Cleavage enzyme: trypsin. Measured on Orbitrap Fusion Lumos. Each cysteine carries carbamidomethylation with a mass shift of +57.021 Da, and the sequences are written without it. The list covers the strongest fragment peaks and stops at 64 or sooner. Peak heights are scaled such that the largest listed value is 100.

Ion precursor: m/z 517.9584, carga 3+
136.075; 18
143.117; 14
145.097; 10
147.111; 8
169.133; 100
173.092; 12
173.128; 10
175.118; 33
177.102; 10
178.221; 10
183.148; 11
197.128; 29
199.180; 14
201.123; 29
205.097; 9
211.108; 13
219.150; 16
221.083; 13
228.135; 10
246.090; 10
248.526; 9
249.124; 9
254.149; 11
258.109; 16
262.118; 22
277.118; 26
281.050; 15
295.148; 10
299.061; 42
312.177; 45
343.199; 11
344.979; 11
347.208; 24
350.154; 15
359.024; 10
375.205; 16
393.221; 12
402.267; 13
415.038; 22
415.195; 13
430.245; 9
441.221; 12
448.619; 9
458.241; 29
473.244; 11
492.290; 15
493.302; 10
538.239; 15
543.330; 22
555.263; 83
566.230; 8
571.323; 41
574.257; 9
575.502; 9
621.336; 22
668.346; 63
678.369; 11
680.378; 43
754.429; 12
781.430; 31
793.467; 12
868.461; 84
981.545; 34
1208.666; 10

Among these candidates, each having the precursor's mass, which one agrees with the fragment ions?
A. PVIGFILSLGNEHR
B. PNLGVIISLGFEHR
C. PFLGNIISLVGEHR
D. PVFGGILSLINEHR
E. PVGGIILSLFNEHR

(D)
Count the b and y ions that match: 6 for A, 3 for B, 3 for C, 13 for D and 7 for E.

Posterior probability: 99%
Matched peaks: 169.133 (a2) | 173.128 (internal-LS-CO) | 175.118 (y1) | 177.102 (internal-FG-CO) | 197.128 (b2) | 201.123 (internal-LS) | 205.097 (internal-FG) | 228.135 (internal-IN) | 262.118 (internal-FGG) | 295.148 (y2-NH3) | 312.177 (y2) | 375.205 (internal-FGGI) | 430.245 (a5) | 441.221 (y3) | 458.241 (b5) | 538.239 (y4-NH3) | 543.330 (a6) | 555.263 (y4) | 571.323 (b6) | 668.346 (y5) | 678.369 (y12++) | 680.378 (b13-H2O++) | 781.430 (y6) | 868.461 (y7) | 981.545 (y8) | 1208.666 (y11)